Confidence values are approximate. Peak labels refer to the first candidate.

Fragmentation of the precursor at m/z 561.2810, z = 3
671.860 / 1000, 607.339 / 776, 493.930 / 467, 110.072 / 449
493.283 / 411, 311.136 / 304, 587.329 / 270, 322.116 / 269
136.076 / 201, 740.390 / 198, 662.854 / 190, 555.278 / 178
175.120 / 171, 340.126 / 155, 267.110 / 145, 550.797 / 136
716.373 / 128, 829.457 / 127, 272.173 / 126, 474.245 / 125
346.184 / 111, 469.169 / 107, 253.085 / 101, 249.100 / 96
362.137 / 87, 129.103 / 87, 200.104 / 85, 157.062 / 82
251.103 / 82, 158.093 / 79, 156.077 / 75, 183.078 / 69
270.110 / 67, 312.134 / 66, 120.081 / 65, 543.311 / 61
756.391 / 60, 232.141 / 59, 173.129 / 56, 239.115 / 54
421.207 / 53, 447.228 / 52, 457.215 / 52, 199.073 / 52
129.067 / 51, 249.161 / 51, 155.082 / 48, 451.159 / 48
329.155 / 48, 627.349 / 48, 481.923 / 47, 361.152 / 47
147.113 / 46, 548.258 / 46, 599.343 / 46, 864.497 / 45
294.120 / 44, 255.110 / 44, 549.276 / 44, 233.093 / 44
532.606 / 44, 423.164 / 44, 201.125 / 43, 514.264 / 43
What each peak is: 175.120 y1 | 232.141 y2 | 346.184 y3 | 474.245 y4 | 587.329 y5 | 716.373 y6 | 829.457 y7 | 493.283 y8^2 | 550.797 y9^2 | 607.339 y10^2 | 671.860 y11^2 | 740.390 y12^2 | 493.930 y12^3 | 340.126 b3 | 469.169 b4 | 548.258 b9^2 | 158.093 y1-NH3 | 329.155 y3-NH3 | 457.215 y4-NH3 | 662.854 y11-H2O^2 | 322.116 b3-H2O | 451.159 b4-H2O | 312.134 a3 | 555.278 p-H2O^3 | 239.115 internal HE-CO | 249.100 internal HE-H2O | 267.110 internal HE | 514.264 internal EIDR | 110.072 imm. H
Peptide call: SDHEIDRLELQNGR
Assignment confidence: 99%
Modifications: none; Elemental formula: C68H112N24O26; Monoisotopic mass: 1680.8180 Da; Error: +1.9 ppm; Intensity explained: 71%; Bond coverage: 12 of 13; Protein match: Tumor necrosis factor receptor superfamily member 1A (TNFRSF1A, P19438); Protein's organism: Homo sapiens

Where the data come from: This one is from Homo sapiens. Tandem mass spectra were obtained by HCD.